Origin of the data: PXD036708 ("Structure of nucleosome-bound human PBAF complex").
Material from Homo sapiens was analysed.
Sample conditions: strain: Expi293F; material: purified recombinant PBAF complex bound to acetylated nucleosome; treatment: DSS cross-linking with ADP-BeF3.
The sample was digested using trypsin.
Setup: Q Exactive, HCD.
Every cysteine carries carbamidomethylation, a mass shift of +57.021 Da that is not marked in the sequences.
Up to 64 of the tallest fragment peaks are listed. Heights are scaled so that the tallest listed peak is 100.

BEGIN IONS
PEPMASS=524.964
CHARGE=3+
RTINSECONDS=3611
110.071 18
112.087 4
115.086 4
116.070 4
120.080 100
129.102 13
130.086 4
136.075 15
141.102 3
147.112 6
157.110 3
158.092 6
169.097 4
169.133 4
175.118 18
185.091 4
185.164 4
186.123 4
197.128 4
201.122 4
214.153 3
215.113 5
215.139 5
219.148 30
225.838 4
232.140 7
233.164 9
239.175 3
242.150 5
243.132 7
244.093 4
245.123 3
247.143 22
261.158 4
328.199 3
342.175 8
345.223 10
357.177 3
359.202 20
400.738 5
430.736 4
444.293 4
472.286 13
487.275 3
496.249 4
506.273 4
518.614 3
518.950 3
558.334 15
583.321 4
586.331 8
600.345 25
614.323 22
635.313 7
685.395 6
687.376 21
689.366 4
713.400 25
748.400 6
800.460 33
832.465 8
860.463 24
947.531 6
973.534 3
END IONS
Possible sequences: {"RQLSEVFIQLPSR": "99%"}
Modifications: none
Chemical formula: C70H117N21O20
Theoretical neutral mass: 1571.8784 Da
Share of listed intensity explained: 55%
Bond coverage: 6 of 12
Measured neutral mass: 1571.870 Da
Stretches of unproven order: R1-E5, V6-F7, P11-S12
Peak identities:
175.12  y1
359.20  y3
472.29  y4
600.35  y5
614.32  b5
860.46  b7
430.74  b7^2
487.28  b8^2
158.09  y1-17
245.12  y2-17
342.18  y3-17
583.32  y5-17
586.33  a5
832.47  a7
185.09  int. PS
201.12  int. LS
214.15  int. QL-28
219.15  int. VF-28
233.16  int. FI-28
242.15  int. QL
247.14  int. VF
261.16  int. FI
112.09  immonium R-17
120.08  immonium F